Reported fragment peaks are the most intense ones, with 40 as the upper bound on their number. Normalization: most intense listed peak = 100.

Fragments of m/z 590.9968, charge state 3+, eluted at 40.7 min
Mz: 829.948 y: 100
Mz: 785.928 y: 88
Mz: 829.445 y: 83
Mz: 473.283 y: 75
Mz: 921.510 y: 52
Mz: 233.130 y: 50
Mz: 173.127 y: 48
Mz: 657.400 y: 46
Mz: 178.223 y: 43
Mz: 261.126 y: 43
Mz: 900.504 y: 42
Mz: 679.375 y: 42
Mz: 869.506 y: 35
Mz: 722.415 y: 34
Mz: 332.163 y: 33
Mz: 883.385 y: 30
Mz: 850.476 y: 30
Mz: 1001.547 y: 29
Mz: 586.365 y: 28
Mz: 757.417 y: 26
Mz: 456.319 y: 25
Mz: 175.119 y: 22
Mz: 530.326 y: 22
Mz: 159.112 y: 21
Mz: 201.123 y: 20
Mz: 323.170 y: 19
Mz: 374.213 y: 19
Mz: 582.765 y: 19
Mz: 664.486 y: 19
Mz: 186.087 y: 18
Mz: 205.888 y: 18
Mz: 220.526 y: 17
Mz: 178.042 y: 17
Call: LSGGVSSWKADNLPLVK, probability 0.90
Elemental formula: C80H131N21O24
Intensity explained: 38%
Stretches of unproven order: G4-V5, S6-K9, A10-L13, P14-K17
Interpreted peaks:
Mz: 829.948 y: 100 ion: y16++ isotope
Mz: 785.928 y: 88 ion: y15++
Mz: 829.445 y: 83 ion: y16++
Mz: 473.283 y: 75 ion: ?
Mz: 921.510 y: 52 ion: ?
Mz: 233.130 y: 50 ion: ?
Mz: 173.127 y: 48 ion: a2+
Mz: 657.400 y: 46 ion: ?
Mz: 178.223 y: 43 ion: ?
Mz: 261.126 y: 43 ion: ?
Mz: 900.504 y: 42 ion: ?
Mz: 679.375 y: 42 ion: y12++
Mz: 869.506 y: 35 ion: y8+
Mz: 722.415 y: 34 ion: ?
Mz: 332.163 y: 33 ion: ?
Mz: 883.385 y: 30 ion: ?
Mz: 850.476 y: 30 ion: ?
Mz: 1001.547 y: 29 ion: ?
Mz: 586.365 y: 28 ion: ?
Mz: 757.417 y: 26 ion: y14++
Mz: 456.319 y: 25 ion: y4+
Mz: 175.119 y: 22 ion: ?
Mz: 530.326 y: 22 ion: ?
Mz: 159.112 y: 21 ion: ?
Mz: 201.123 y: 20 ion: b2+
Mz: 323.170 y: 19 ion: ?
Mz: 374.213 y: 19 ion: ?
Mz: 582.765 y: 19 ion: ?
Mz: 664.486 y: 19 ion: ?
Mz: 186.087 y: 18 ion: ?
Mz: 205.888 y: 18 ion: ?
Mz: 220.526 y: 17 ion: ?
Mz: 178.042 y: 17 ion: ?

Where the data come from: Proteins were proteolysed with trypsin. These are HCD spectra acquired on Orbitrap Fusion Lumos.